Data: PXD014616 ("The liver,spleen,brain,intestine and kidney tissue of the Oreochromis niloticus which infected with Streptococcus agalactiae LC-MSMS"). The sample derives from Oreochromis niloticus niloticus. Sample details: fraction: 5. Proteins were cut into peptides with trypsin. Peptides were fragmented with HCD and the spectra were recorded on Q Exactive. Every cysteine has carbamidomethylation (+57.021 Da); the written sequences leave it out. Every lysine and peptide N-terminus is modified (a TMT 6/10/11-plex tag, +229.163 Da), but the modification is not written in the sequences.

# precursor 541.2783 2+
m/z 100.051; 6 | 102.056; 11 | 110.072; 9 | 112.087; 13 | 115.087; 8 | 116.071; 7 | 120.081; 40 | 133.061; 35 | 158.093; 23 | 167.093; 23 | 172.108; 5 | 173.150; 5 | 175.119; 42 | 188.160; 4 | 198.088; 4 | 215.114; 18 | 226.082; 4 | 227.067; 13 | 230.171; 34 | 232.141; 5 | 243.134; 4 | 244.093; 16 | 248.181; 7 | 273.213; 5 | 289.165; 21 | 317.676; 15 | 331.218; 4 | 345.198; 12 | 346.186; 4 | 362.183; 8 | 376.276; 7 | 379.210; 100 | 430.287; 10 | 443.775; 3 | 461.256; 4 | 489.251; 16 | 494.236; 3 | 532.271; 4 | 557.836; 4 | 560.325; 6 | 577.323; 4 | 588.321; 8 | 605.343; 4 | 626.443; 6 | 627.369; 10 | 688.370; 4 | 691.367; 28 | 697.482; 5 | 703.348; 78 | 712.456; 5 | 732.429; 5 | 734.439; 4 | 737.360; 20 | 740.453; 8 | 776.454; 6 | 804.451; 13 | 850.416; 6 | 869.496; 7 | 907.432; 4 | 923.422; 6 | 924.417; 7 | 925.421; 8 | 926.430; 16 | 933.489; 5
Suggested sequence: DGSVDFGR, 0.99
Mods: only the fixed ones
Molecular formula: C43[13C]4H73N12[15N]O16
Theoretical neutral mass: 1080.5403 Da
Precursor mass error: +1.6 ppm
Matched intensity: 54%
Bond coverage: 6 of 7
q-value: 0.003
Protein's organism: Oreochromis niloticus
Order not fixed by the main ion series: G2-S3
What each peak is:
379.210,y3
703.348,b5
175.119,y1
120.081,immonium F
230.171,tag ion
158.093,y1-NH3
737.360,y7
215.114,y2-NH3
489.251,b3
112.087,immonium R-NH3
345.198,b1
362.183,y3-NH3
588.321,b4
850.416,b6
560.325,a4
232.141,y2
532.271,p-H2O++
907.432,b7
461.256,a3
494.236,y4